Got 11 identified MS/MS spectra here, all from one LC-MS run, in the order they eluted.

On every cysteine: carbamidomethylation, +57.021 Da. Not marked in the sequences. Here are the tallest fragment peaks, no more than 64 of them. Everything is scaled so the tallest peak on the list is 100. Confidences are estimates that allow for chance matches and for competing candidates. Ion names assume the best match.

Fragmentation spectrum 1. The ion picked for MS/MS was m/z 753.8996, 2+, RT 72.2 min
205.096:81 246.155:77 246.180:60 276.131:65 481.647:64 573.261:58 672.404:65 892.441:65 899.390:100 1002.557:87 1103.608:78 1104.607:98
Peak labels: y(2) 246.180, y(7) 672.404, y(11) 1002.557, y(12) 1103.608, b(2) 205.096, b(3) 276.131, y(12) isotope 1104.607
Best hit: FGAQTGTATAGQVAVK - 90%
Elemental formula: C65H107N19O22; Calculated monoisotopic mass: 1505.7838 Da; Precursor mass error: +0.6 ppm; From protein: B-type flagellin (fliC, P72151); Neutral mass: 1505.785 Da; Order taken from the database: F1-G2, G6-T9, A10-A14, V15-K16

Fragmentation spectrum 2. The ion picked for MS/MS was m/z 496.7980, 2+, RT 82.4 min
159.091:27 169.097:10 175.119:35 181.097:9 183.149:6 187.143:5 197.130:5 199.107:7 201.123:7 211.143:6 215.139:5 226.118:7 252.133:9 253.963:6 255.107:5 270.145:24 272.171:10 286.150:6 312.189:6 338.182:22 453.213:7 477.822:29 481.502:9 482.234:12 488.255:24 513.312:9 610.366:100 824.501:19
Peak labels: y(1) 175.119, y(4) 513.312, y(5) 610.366, y(7) 824.501, b(2) 169.097, b(3) 270.145, y(2)-17 286.150, b(3)-18 252.133, internal PT-18 181.097, internal LP-28 183.149, internal TL-28 187.143, internal TL-18 197.130, internal PT 199.107, internal LP 211.143, internal TL 215.139, internal PTL 312.189
Best hit: APTLPPLQR - 99%
Elemental formula: C45H77N13O12; Calculated monoisotopic mass: 991.5815 Da; Precursor mass error: -0.0 ppm; From protein: Uncharacterized protein (PA0981, Q9I4Y8); Neutral mass: 991.581 Da; Order taken from the database: A1-P2, P6-Q8

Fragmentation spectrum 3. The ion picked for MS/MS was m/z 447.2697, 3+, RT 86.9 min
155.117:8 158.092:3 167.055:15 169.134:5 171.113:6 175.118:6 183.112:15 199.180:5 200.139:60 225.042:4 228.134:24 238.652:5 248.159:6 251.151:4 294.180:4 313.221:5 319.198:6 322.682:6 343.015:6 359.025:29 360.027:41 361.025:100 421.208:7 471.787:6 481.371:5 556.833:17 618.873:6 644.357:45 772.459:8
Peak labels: y(2) 248.159, y(3) 319.198, y(6) 644.357, y(6)^2 322.682, y(7) 772.459, y(9)^2 471.787, y(11)^2 556.833, b(2) 228.134, a(2) 200.139
Best hit: NIGLGLKPVEATK - 99%
Elemental formula: C60H106N16O18; Calculated monoisotopic mass: 1338.7871 Da; Precursor mass error: +0.1 ppm; From protein: Efflux pump membrane transporter (mexF, Q9I0Y8); Neutral mass: 1338.787 Da; Order taken from the database: N1-I2, G3-L4, G5-L6, P8-E10, T12-K13

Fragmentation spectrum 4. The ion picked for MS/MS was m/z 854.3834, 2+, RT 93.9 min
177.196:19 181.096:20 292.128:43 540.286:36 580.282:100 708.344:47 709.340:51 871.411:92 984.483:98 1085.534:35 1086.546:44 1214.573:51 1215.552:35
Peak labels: y(5) 580.282, y(6) 708.344, y(7) 871.411, y(8) 984.483, y(9) 1085.534, y(10) 1214.573, internal YQ 292.128, y(9) isotope 1086.546
Best hit: SDYQETLYQGYGQR - 90%
Elemental formula: C74H106N20O27; Calculated monoisotopic mass: 1706.7536 Da; Precursor mass error: -0.8 ppm; From protein: Polyamine aminopropyltransferase 1 (speE1, Q9X6R0); Neutral mass: 1706.752 Da; Order taken from the database: S1-Q4, G10-R14

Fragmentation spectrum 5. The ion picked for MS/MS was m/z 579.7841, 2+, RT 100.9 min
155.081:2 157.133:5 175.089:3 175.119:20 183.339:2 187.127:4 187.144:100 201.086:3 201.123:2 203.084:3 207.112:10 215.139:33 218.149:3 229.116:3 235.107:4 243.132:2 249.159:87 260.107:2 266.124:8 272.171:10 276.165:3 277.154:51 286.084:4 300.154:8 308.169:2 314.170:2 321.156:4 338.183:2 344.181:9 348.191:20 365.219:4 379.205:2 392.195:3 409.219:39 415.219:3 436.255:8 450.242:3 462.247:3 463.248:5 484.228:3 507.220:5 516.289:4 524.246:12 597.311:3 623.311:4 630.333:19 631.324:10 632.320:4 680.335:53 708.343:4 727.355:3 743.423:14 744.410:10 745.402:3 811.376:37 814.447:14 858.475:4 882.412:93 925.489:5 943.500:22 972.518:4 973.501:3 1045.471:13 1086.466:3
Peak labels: y(1) 175.119, y(2) 338.183, y(3) 409.219, y(4) 524.246, y(5) 623.311, y(6) 680.335, y(7) 811.376, y(8) 882.412, y(9) 1045.471, b(2) 277.154, b(3) 348.191, y(2)-17 321.156, y(3)-17 392.195, y(4)-17 507.220, a(2) 249.159, internal AM-28 175.089, internal AM 203.084, internal YA-28 207.112, internal YA 235.107, internal AMG 260.107
Best hit: LYAMGVDAYR - 99%
Elemental formula: C52H79N13O15S; Calculated monoisotopic mass: 1157.5539 Da; Precursor mass error: -0.2 ppm; From protein: Penicillin-binding protein activator (PA4423, Q9HVZ2); Neutral mass: 1157.554 Da; Order taken from the database: none
Apparently also in the isolation window: TLEALGHAFAK (2+), giving b(2) 215.139, y(2) 218.149, b(3) 344.181, y(3) 365.219, b(4) 415.219, y(4) 436.255, y(6) 630.333, y(7) 743.423, y(9) 943.500

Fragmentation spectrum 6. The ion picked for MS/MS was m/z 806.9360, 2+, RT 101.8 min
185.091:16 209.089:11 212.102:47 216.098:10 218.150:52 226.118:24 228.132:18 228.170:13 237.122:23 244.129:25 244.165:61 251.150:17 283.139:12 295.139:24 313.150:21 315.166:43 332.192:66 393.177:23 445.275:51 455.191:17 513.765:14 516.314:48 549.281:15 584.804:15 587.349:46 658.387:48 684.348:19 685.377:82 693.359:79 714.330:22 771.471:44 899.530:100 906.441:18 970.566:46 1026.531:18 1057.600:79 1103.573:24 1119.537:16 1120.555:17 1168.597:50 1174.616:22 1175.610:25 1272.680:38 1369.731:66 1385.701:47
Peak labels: y(2) 218.150, y(3) 332.192, y(4) 445.275, y(5) 516.314, y(6) 587.349, y(7) 658.387, y(8) 771.471, y(10) 899.530, y(11) 970.566, y(12) 1057.600, y(14) 1272.680, y(15) 1369.731, y(15)^2 685.377, b(2) 244.129, b(11) 1026.531, b(11)^2 513.765, b(12)^2 549.281, b(13) 1168.597, b(13)^2 584.804, y(3)-17 315.166, b(2)-18 226.118, internal PS 185.091, internal SQ 216.098, internal LN 228.132, internal PSQ-18 295.139, internal PSQ 313.150
Best hit: KDPSQSAGAIAAALNAK - 99%
Elemental formula: C68H117N21O24; Calculated monoisotopic mass: 1611.8580 Da; Precursor mass error: -0.4 ppm; From protein: Efflux pump membrane transporter (mexF, Q9I0Y8); Neutral mass: 1611.857 Da; Order taken from the database: K1-D2, S4-Q5, G8-A9, A16-K17

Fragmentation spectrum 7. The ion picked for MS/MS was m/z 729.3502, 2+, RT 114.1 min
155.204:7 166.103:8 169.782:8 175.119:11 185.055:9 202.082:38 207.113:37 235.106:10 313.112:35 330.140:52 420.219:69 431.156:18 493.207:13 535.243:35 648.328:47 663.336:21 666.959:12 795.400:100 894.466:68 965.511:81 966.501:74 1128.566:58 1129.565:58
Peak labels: y(1) 175.119, y(4) 420.219, y(5) 535.243, y(6) 648.328, y(7) 795.400, y(8) 894.466, y(9) 965.511, y(10) 1128.566, b(2) 202.082, b(3) 330.140, b(4) 493.207, b(2)-17 185.055, b(3)-17 313.112, internal YA-28 207.113, internal YA 235.106, y(10) isotope 1129.565
Best hit: SNQYAVFIDSTGR - 90%
Elemental formula: C63H96N18O22; Calculated monoisotopic mass: 1456.6947 Da; Precursor mass error: -6.0 ppm; From protein: DNA topoisomerase 4 subunit A (parC, Q9HUK1); Neutral mass: 1456.686 Da; Order taken from the database: S1-N2, S10-G12

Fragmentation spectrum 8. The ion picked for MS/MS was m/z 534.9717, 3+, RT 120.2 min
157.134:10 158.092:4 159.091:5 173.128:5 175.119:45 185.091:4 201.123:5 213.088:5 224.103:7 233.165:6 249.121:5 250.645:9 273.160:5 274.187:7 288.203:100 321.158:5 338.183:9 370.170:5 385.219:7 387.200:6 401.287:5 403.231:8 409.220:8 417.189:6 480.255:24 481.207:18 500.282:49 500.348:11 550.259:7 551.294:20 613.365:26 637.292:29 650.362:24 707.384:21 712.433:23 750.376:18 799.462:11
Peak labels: y(1) 175.119, y(2) 288.203, y(3) 403.231, y(4) 500.282, y(4)^2 250.645, y(5) 613.365, y(6) 712.433, y(7) 799.462, b(2) 201.123, b(3) 338.183, b(4) 409.220, b(5) 480.255, b(6) 551.294, b(7) 650.362, b(8) 707.384, y(1)-17 158.092, y(3)-18 385.219, a(2) 173.128, internal PS 185.091, internal PD 213.088
Best hit: SLHAAAVGPSVLPDLR - 99%
Elemental formula: C71H119N21O21; Calculated monoisotopic mass: 1601.8889 Da; Precursor mass error: +2.7 ppm; From protein: PmbA protein (pmbA, Q9HVU9); Neutral mass: 1601.893 Da; Order taken from the database: S1-L2

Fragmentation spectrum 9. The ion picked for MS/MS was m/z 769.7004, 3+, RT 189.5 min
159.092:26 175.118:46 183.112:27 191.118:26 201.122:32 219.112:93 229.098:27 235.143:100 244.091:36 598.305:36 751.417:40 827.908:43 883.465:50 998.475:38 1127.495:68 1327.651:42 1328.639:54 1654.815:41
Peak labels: y(1) 175.118, y(5) 598.305, y(7) 883.465, y(8) 998.475, y(11) 1327.651, y(14) 1654.815, y(14)^2 827.908, a(2) 235.143, internal VT-18 183.112, internal VT 201.122, imm W 159.092
Best hit: VYGADFPMVTVEDWVHSQAR - 90%
Elemental formula: C104H151N27O31S; Calculated monoisotopic mass: 2306.0790 Da; Precursor mass error: +0.2 ppm; From protein: Homoserine O-succinyltransferase (metXS, P57714); Neutral mass: 2306.079 Da; Order taken from the database: V1-F6, P7-V9, T10-E12, W14-V15, H16-A19

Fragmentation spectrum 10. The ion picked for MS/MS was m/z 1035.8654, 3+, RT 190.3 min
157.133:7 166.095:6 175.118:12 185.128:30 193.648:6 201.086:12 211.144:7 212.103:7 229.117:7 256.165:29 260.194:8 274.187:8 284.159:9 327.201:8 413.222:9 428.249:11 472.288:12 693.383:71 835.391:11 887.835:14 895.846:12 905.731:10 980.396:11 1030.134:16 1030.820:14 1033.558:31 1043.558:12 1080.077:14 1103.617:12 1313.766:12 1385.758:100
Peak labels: y(1) 175.118, y(3) 413.222, y(8) 1033.558, y(12) 1385.758, y(12)^2 693.383, b(2) 185.128, b(3) 256.165, b(4) 327.201, b(8) 835.391, a(2) 157.133, internal AE 201.086, internal DI 229.117
Best hit: IAAAEYDTLGDISTLADPGVVQHLIETHR - 90%
Elemental formula: C136H217N37O46; Calculated monoisotopic mass: 3104.5778 Da; Precursor mass error: -1.1 ppm; From protein: Acetyl-coenzyme A synthetase 1 (acsA1, Q9I558); Neutral mass: 3104.574 Da; Order taken from the database: I1-A2, E5-T8, L9-D17, P18-V21, Q22-E26, T27-H28

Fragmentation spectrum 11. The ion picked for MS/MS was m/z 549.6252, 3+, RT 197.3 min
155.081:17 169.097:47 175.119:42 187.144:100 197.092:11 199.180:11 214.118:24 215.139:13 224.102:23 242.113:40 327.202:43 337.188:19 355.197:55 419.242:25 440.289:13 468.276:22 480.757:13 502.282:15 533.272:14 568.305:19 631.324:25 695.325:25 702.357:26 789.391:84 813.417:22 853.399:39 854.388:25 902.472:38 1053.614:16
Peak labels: y(1) 175.119, y(3) 419.242, y(5) 695.325, y(7) 853.399, b(2) 214.118, b(6) 568.305, y(4)-64 502.282, y(6)-64 702.357, y(7)-64 789.391, y(8)-64 902.472, y(11)-18^2 631.324, b(2)-17 197.092, internal PGS-18 224.102, internal PGS 242.113, internal PGSL 355.197
Best hit: VNPGSLILSAEM(ox)MLR - 85%; anything else - 15%
Elemental formula: C70H123N19O22S2; Calculated monoisotopic mass: 1645.8531 Da; Precursor mass error: +0.4 ppm; From protein: Isocitrate dehydrogenase [NADP] (icd, Q02NB5); Neutral mass: 1645.854 Da; Order taken from the database: V1-N2, P3-L6, S9-A10, E11-M12, M13-L14

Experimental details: Species of origin: Pseudomonas aeruginosa PAO1. Cell pellets lysed in HEPES/SDS, benzonase, DTT/iodoacetamide, magnetic bead (SP3-like) clean-up, trypsin digestion; C18 nanoLC 240-min gradient on Q Exactive, DDA top10 and DIA 24 m/z windows. Recorded for this sample: material: cells; medium: M9 minimal medium; time: 16 h (mid-log phase). enzyme=trypsin. Spectra from Q Exactive.